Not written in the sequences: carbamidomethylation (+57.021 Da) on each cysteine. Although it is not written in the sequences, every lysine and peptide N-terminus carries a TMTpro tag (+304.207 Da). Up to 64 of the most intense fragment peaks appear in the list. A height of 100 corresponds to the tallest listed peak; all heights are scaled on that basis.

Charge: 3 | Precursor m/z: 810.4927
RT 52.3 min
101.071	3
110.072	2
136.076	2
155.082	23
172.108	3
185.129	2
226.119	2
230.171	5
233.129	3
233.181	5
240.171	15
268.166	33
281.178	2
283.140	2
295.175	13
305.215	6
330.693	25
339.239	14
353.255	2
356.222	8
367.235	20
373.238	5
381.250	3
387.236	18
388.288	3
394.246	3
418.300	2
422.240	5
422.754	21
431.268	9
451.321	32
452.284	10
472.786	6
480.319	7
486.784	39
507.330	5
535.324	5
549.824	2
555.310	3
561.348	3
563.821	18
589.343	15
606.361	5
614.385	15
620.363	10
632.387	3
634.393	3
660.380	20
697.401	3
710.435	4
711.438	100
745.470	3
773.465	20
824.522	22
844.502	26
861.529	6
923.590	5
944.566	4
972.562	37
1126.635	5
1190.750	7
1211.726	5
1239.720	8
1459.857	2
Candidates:
1. FHALAQPGLPGLVLPYK - very strong
Mods: only the fixed ones; Molecular formula: C105[13C]14H187N23[15N]4O26; Calculated mass: 2428.4492 Da; Share of listed intensity explained: 86%; Cleavages seen: 14 of 16; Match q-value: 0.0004; Species: Homo sapiens
Ions assigned:
- y1, 451.321
- y2, 614.385
- y3, 711.438
- y3++, 356.222
- y4, 824.522
- y5, 923.590
- y8, 1190.750
- b1, 452.284
- b2, 589.343
- b2++, 295.175
- b3, 660.380
- b3++, 330.693
- b4, 773.465
- b4++, 387.236
- b5, 844.502
- b5++, 422.754
- b6, 972.562
- b6++, 486.784
- b8, 1126.635
- b8++, 563.821
- b9, 1239.720
- b9++, 620.363
- b11++, 697.401
- b8-NH3++, 555.310
- a2, 561.348
- a3, 632.387
- a4, 745.470
- a6, 944.566
- a9, 1211.726
- int PG, 155.082
- int AL, 185.129
- int QP, 226.119
- int PGL, 268.166
- int QPG, 283.140
- int PGLV, 367.235
- int LPGL, 381.250
- int PGLPG, 422.240
- int PGLVL, 480.319
- int PGLPGL, 535.324
- Q immonium, 101.071
- H immonium, 110.072
- Y immonium, 136.076
- intact tag, 305.215

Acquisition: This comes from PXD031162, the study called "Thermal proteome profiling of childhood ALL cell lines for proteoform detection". The biological material was derived from Homo sapiens. Sample conditions: material: cells; health: childhood B cell precursor acute lymphoblastic leukemia; extract: soluble protein after heat treatment; fraction: 56. Protease: trypsin. Spectra from Q Exactive HF, fragmentation method HCD.